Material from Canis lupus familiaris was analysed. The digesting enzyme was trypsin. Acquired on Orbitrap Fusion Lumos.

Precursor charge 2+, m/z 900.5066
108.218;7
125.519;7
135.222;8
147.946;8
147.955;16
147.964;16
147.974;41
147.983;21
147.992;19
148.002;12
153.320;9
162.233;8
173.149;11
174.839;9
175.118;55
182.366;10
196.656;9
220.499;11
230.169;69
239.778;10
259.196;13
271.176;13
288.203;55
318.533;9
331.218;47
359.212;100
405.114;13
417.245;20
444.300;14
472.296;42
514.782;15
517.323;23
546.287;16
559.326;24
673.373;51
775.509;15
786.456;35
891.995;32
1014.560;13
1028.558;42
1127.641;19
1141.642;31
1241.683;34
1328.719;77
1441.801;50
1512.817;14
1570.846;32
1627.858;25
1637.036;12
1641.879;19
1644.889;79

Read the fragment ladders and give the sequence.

The precursor ion at m/z 900.5066 carries charge 2+, so its neutral mass is 1798.999 Da.

Stepping through the y ions from the C-terminus, beginning from water plus a proton (19.018):
y1 175.118: +156.100 = R
y2 288.203: +113.085 = L/I
y3 417.245: +129.042 = E
y4 546.287: +129.042 = E
y? 1014.560: +468.273 = a gap of unknown composition
y? 1127.641: +113.081 = L/I
y? 1241.683: +114.042 = N
y? 1328.719: +87.036 = S
y? 1441.801: +113.082 = L/I
From the last y ion up to MH+: 358.20 = E with the terminal +229.16

b series, N-terminal residue first, counted from a proton (1.007):
b1 359.212: +358.205 = E with the terminal +229.16
b2 472.296: +113.084 = L/I
b3 559.326: +87.030 = S
b4 673.373: +114.047 = N
b5 786.456: +113.083 = L/I
b7 1028.558: +242.102 = a gap that could be N + Q
b8 1141.642: +113.084 = L/I
b? 1512.817: +371.175 = a gap of unknown composition
Whole peptide (MH+, less water) minus the last b ion: 269.18 = a gap that could be L/I + R

Joining the ladders at b 1141.642 and y 546.287: 113.08 = L/I

These steps get as far as (tmt)-ELSNL{242.102}LLEELR, leaving the gaps open. I and L are not distinguished.

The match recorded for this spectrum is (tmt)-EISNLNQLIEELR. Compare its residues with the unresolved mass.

242.102 = NQ (calculated 242.102)
Peptide mass: 1798.999 Da (calculated).

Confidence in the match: confident
Labelled peaks:
y1: 175.118
intact tag: 230.169
y2-17: 271.176
y2: 288.203
a1: 331.218
b1: 359.212
y3: 417.245
a2: 444.300
b2: 472.296
y4: 546.287
b3: 559.326
b4: 673.373
b5: 786.456
prec-17^2: 891.995
y8: 1014.560
b7: 1028.558
y9: 1127.641
b8: 1141.642
y10: 1241.683
y11: 1328.719
y12: 1441.801
b11: 1512.817